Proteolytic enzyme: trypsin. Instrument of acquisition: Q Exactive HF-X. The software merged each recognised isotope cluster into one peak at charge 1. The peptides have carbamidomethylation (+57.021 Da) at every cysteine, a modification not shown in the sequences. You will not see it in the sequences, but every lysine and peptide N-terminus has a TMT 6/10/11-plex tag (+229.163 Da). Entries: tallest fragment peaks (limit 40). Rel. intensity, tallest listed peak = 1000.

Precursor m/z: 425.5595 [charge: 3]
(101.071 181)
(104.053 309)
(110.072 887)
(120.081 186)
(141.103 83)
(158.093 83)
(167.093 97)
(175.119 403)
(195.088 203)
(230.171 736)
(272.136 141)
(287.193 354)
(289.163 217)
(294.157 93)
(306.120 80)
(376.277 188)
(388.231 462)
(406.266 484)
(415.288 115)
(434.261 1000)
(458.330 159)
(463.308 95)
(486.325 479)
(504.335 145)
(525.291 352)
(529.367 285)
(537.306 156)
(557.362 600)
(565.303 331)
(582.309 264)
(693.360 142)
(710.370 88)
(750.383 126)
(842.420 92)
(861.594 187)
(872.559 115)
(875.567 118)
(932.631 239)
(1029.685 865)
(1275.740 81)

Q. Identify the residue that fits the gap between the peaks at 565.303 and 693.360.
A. Observed difference: 128.057. Matching residue: glutamine (Q). Residue mass: 128.059.

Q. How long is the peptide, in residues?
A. The peptide has 9 residues.

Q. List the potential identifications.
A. GFMQGHVNR
Assignment confidence: 0.99

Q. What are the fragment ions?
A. 434.261 b2; 110.072 imm. H; 230.171 intact tag; 406.266 a2; 388.231 y3; 175.119 y1; 287.193 b1; 525.291 y4; 565.303 b3; 104.053 imm. M; 582.309 y5; 289.163 y2; 195.088 internal-GH; 120.081 imm. F; 101.071 imm. Q; 537.306 a3; 693.360 b4; 272.136 y2-NH3; 750.383 b5; 167.093 internal-GH-CO; 294.157 internal-GHV; 710.370 y6; 158.093 y1-NH3

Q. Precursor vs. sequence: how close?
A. +1.1 ppm, based on a calculated m/z of 425.5590.

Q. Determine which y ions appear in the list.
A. y1, y2, y3, y4, y5 and y6.

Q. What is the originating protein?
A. ATP-dependent DNA/RNA helicase DHX36 (DHX36, Q9H2U1), residues 421 to 429.

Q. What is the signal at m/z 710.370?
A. That peak, m/z 710.370, is y6: the last 6 residues (QGHVNR), charge 1+.